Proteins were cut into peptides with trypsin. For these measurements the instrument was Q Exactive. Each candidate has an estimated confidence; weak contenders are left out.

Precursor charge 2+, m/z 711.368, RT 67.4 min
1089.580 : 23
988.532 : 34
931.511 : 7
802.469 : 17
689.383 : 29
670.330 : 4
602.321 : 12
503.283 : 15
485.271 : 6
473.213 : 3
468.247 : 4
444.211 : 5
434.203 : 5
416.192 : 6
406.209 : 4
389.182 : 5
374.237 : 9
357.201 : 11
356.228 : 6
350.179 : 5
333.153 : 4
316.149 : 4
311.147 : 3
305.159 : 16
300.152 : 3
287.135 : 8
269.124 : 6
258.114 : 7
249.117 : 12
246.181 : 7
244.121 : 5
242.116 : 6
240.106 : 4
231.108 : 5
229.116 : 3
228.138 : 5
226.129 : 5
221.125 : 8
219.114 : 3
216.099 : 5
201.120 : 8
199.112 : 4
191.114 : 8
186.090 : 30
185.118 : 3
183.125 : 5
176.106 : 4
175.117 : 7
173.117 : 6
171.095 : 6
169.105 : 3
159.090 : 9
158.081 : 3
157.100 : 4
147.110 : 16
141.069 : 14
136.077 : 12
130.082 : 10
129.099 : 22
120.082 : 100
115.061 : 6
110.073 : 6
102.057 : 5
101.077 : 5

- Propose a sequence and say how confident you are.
  1) GGAFTGEISVEQVK, probability 99%

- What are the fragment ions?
  102.057 immonium E, 120.082 immonium F, 147.110 y1+, 186.090 b3+, 219.114 internal AF, 246.181 y2+, 305.159 a4+, 316.149 internal SVE, 333.153 b4+, 356.228 y3-H2O+, 374.237 y3+, 406.209 a5+, 416.192 b5-H2O+, 434.203 b5+, 444.211 internal SVEQ, 473.213 b6-H2O+, 485.271 y4-H2O+, 503.283 y4+, 689.383 y6+, 802.469 y7+, 931.511 y8+, 988.532 y9+, 1089.580 y10+

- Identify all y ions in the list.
  y1, y2, y3, y4, y6, y7, y8, y9 and y10.

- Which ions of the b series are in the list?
  b3, b4 and b5.

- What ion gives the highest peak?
  It is immonium F at m/z 120.082: the immonium ion of phenylalanine.

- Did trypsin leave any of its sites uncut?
  None were missed.